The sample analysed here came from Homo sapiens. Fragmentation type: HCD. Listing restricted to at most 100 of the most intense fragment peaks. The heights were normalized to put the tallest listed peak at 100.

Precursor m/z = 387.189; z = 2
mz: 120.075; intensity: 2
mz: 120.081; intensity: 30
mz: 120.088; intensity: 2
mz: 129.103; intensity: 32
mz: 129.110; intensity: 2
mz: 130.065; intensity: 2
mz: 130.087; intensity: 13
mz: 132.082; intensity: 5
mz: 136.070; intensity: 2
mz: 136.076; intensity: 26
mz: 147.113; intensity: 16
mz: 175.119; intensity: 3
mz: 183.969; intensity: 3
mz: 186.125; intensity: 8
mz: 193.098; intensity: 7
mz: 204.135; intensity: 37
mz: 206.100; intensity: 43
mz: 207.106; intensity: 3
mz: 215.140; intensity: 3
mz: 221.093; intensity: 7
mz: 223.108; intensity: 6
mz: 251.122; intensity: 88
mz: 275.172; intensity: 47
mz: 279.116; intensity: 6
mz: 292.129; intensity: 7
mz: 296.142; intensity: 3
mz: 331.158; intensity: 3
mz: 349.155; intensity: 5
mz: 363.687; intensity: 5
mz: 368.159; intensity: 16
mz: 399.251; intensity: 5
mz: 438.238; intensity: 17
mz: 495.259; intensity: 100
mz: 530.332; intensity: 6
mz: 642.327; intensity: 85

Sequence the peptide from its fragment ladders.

The neutral mass calculated from the precursor m/z 387.189 and charge 2+ is 772.363 Da.

y ladder (C-terminus first), start = water + proton (19.018):
y1 147.113: +128.095 = K
y2 204.135: +57.022 = G
y3 275.172: +71.037 = A
y4 438.238: +163.066 = Y
y5 495.259: +57.021 = G
y6 642.327: +147.068 = F
Going from the last y ion to the whole peptide (MH+): 131.04 = M

The peptide assignment is MFGYAGK, for which the calculated mass is 772.358 Da.

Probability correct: 99%
Fragment matches: y(5) (495.26) | a(2) (251.12) | y(6) (642.33) | y(3) (275.17) | y(2) (204.14) | y(1)-18 (129.10) | F immonium (120.08) | Y immonium (136.08) | y(4) (438.24) | y(1) (147.11) | internal FGY (368.16) | y(1)-17 (130.09) | y(2)-18 (186.13) | internal GY-28 (193.10) | internal GYA (292.13) | internal GY (221.09) | b(2) (279.12) | internal GYAG (349.16)